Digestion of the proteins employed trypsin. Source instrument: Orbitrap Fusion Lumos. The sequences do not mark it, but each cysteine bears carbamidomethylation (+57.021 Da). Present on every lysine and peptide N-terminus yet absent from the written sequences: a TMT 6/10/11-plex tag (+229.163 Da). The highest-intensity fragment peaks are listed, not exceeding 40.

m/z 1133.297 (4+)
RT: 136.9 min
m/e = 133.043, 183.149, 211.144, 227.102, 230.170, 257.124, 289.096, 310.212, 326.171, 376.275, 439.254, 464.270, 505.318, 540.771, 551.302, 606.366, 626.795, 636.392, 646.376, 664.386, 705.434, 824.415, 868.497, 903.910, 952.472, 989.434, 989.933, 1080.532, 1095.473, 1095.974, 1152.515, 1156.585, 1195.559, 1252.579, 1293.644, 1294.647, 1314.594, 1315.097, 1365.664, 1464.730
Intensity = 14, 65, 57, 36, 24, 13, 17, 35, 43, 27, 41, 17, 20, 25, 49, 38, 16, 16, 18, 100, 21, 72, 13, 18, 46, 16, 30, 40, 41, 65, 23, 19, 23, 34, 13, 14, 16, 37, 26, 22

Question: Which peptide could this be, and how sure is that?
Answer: YASICQQN[+0.9840]GLVPIVEPEVLPDGDHDMEHCQYVTEK [high]

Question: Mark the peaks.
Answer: b4 664.386, b5 824.415, y16(2+) 13C 1095.974, int. PI-28 183.149, int. PI 211.144, b3 551.302, b6 952.472, int. VEP 326.171, y16(2+) 1095.473, int. PIVE 439.254, b7 1080.532, y3 606.366, y20(2+) 13C 1315.097, int. EP 227.102, int. LVP 310.212, b9 1252.579, y14(2+) 13C 989.933, y1 376.275, b10 1365.664, tag ion 230.170, b8 1195.559, b11 1464.730, y4 705.434, y2 505.318, y7 1156.585, b4-18 646.376, b2 464.270, int. CQ 289.096, y20(2+) 1314.594, y14(2+) 989.434, a4 636.392, imm C(cam) 133.043, y8 13C 1294.647, int. QQ 257.124, y8 1293.644, y5 868.497

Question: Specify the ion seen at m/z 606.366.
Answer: m/z: 606.366 | Ion: y3 | Description: the last 3 residues (TEK), charge 1+

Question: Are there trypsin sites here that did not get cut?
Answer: No site was missed.

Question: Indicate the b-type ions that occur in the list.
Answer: b2, b3, b4, b5, b6, b7, b8, b9, b10 and b11.

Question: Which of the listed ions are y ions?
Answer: y1, y2, y3, y4, y5, y7, y8, y14, y16 and y20.